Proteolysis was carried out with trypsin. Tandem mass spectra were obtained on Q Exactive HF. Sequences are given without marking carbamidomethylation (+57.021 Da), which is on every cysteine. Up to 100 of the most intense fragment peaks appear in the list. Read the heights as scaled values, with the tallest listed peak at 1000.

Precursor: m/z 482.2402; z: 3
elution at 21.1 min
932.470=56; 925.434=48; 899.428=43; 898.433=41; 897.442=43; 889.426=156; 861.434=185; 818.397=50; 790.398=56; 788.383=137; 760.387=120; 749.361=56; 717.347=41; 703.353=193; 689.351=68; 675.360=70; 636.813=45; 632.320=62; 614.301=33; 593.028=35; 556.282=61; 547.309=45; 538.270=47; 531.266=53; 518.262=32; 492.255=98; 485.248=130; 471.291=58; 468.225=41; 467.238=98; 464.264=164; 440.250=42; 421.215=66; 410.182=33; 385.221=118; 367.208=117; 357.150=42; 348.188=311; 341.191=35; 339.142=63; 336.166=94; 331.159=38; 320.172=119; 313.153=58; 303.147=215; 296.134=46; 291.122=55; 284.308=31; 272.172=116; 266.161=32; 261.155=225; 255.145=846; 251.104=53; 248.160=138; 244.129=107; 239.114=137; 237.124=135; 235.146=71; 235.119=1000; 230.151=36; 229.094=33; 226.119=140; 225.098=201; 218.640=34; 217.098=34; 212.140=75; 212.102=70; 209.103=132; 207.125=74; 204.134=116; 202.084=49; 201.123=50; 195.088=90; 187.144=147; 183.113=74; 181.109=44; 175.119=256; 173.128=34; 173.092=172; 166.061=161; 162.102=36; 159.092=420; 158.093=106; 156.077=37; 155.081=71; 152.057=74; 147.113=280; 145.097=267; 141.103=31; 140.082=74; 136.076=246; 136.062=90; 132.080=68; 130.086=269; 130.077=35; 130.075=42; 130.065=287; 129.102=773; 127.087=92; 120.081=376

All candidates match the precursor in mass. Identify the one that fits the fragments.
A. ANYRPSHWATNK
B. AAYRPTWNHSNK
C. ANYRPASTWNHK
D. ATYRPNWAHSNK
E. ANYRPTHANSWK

D = ATYRPNWAHSNK. How many b and y ions match? 2 for A, 4 for B, 3 for C, 10 for D and 2 for E.

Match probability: 0.99
Ions assigned: y1-H2O 129.102 | imm(W) 159.092 | y3 348.188 | y1 147.113 | y1-NH3 130.086 | a2 145.097 | imm(Y) 136.076 | y2 261.155 | b6 703.353 | a7 861.434 | b2 173.092 | a4 464.264 | b7 889.426 | y4 485.248 | y2-NH3 244.129 | b4 492.255 | y4-H2O 467.238 | b2-H2O 155.081 | a6 675.360 | int. HSN 339.142 | y5 556.282 | int. YRPN 531.266 | y5-H2O 538.270 | int. AHS 296.134 | y10++ 636.813 | y4-NH3 468.225 | y3-NH3 331.159